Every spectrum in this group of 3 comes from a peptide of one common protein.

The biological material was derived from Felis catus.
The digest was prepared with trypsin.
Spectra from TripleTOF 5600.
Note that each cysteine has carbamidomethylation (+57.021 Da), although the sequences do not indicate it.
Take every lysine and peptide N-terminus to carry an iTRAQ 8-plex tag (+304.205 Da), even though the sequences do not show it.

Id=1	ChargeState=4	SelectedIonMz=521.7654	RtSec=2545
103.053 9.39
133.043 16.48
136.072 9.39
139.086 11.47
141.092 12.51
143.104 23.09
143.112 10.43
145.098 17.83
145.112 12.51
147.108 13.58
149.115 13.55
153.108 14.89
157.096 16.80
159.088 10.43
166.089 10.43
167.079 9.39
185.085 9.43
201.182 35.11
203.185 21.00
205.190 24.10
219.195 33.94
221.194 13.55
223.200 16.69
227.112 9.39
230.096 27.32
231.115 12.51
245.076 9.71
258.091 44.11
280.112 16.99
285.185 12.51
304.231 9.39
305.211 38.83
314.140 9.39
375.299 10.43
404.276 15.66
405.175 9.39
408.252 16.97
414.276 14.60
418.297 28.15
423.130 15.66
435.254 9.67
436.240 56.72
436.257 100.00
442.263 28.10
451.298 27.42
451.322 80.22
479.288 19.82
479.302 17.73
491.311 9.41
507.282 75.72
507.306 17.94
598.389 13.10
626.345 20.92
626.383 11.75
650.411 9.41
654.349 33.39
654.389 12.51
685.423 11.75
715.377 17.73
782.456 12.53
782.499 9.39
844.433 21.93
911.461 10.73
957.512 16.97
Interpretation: MAFPCFDEPSFK (99%)
Fragment ions:
451.32,y1
598.39,y2
685.42,y3
782.46,y4
436.26,b1
507.28,b2
654.35,b3
408.25,a1
479.30,a2
133.04,imm C(cam)
305.21,whole tag

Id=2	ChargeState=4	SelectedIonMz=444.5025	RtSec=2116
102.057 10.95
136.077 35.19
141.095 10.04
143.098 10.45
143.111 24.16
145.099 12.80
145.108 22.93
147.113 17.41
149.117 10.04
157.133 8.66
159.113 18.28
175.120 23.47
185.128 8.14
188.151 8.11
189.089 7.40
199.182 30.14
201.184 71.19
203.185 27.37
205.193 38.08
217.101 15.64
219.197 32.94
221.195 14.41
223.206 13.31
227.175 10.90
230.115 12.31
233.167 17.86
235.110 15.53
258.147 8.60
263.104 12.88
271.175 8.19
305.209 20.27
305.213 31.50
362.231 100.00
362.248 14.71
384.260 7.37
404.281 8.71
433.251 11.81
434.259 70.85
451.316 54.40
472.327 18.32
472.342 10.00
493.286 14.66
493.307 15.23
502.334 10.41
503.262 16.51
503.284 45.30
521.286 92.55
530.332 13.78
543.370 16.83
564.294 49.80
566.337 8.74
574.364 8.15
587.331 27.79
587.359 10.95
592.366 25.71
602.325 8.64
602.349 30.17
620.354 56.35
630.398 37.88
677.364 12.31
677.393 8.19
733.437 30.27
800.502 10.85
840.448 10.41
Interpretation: ESVLLFDSEK (99%)
Fragment ions:
451.32,y1
521.29,b2
620.35,b3
733.44,b4
602.35,b3-H2O
493.29,a2
305.21,whole tag

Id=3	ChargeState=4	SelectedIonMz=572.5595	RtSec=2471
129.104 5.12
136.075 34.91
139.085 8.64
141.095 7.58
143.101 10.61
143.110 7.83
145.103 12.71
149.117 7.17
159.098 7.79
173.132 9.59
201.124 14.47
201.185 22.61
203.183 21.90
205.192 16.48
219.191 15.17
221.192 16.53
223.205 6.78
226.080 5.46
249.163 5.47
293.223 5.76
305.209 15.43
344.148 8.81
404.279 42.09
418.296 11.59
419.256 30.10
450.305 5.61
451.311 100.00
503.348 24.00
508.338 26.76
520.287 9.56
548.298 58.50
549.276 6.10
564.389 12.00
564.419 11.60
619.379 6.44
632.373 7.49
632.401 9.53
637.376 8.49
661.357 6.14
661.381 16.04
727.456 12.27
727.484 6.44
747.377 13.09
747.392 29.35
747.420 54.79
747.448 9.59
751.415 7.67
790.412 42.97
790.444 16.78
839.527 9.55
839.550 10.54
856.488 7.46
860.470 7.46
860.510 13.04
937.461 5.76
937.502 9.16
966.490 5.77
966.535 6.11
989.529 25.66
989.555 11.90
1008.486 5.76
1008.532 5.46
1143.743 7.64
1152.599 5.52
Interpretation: NEIEFALSISQNEGK (99%)
Fragment ions:
451.31,y1
508.34,y2
637.38,y3
751.42,y4
419.26,b1
548.30,b2
661.38,b3
790.41,b4
937.50,b5
1008.53,b6
619.38,y3-H2O

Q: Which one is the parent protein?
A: Aminopeptidase (ERAP1, A0ABI7WVQ6).

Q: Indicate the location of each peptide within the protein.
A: MAFPCFDEPSFK (225-236), ESVLLFDSEK (365-374), NEIEFALSISQNEGK (835-849).

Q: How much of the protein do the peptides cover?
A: The protein has 977 residues and they cover 37 of them (4%).